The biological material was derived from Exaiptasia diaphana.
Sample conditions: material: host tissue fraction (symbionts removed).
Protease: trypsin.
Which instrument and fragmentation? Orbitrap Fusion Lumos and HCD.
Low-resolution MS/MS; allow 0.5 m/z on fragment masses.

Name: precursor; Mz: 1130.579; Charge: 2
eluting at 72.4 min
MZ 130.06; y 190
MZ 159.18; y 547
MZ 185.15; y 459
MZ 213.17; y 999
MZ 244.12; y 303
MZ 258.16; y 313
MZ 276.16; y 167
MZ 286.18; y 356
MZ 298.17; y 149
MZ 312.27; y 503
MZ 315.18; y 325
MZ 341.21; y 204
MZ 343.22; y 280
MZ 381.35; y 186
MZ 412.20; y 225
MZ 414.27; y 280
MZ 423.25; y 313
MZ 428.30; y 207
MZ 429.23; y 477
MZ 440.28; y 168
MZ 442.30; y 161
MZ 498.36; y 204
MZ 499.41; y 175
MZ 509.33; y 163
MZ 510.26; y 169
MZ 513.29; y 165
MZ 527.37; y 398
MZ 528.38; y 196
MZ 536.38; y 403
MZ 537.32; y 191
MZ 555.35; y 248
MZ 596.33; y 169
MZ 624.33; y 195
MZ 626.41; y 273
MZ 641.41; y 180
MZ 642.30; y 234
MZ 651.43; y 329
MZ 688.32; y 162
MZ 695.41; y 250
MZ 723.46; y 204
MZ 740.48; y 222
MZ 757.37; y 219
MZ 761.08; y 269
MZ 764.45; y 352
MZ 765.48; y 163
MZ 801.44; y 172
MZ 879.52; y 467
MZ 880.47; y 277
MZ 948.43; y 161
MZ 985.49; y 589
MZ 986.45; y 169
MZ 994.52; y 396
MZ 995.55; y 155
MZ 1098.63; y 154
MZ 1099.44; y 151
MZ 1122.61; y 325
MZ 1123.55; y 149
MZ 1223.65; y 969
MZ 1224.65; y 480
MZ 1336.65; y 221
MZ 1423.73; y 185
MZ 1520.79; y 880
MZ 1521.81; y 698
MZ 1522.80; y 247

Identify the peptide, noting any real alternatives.
- LVVWGANPSITQDDLDLFEK 0.99

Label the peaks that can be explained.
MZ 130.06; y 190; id y1-NH3+
MZ 159.18; y 547; id immonium W
MZ 185.15; y 459; id a2+
MZ 213.17; y 999; id b2+
MZ 244.12; y 303; id ?
MZ 258.16; y 313; id y2-H2O+
MZ 276.16; y 167; id y2+
MZ 286.18; y 356; id ?
MZ 298.17; y 149; id ?
MZ 312.27; y 503; id b3+
MZ 315.18; y 325; id ?
MZ 341.21; y 204; id ?
MZ 343.22; y 280; id ?
MZ 381.35; y 186; id ?
MZ 412.20; y 225; id ?
MZ 414.27; y 280; id ?
MZ 423.25; y 313; id y3+
MZ 428.30; y 207; id ?
MZ 429.23; y 477; id ?
MZ 440.28; y 168; id ?
MZ 442.30; y 161; id ?
MZ 498.36; y 204; id b4+
MZ 499.41; y 175; id ?
MZ 509.33; y 163; id ?
MZ 510.26; y 169; id ?
MZ 513.29; y 165; id ?
MZ 527.37; y 398; id a5+
MZ 528.38; y 196; id ?
MZ 536.38; y 403; id y4+
MZ 537.32; y 191; id ?
MZ 555.35; y 248; id b5+
MZ 596.33; y 169; id ?
MZ 624.33; y 195; id ?
MZ 626.41; y 273; id b6+
MZ 641.41; y 180; id ?
MZ 642.30; y 234; id ?
MZ 651.43; y 329; id y5+
MZ 688.32; y 162; id ?
MZ 695.41; y 250; id ?
MZ 723.46; y 204; id b7-NH3+
MZ 740.48; y 222; id b7+
MZ 757.37; y 219; id ?
MZ 761.08; y 269; id y13++
MZ 764.45; y 352; id y6+
MZ 765.48; y 163; id y6+ isotope
MZ 801.44; y 172; id ?
MZ 879.52; y 467; id y7+
MZ 880.47; y 277; id y7+ isotope
MZ 948.43; y 161; id ?
MZ 985.49; y 589; id ?
MZ 986.45; y 169; id ?
MZ 994.52; y 396; id y8+
MZ 995.55; y 155; id y8+ isotope
MZ 1098.63; y 154; id ?
MZ 1099.44; y 151; id ?
MZ 1122.61; y 325; id y9+
MZ 1123.55; y 149; id y9+ isotope
MZ 1223.65; y 969; id y10+
MZ 1224.65; y 480; id y10+ isotope
MZ 1336.65; y 221; id y11+
MZ 1423.73; y 185; id y12+
MZ 1520.79; y 880; id y13+
MZ 1521.81; y 698; id y13+ isotope
MZ 1522.80; y 247; id ?

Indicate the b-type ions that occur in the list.
b2, b3, b4, b5, b6 and b7.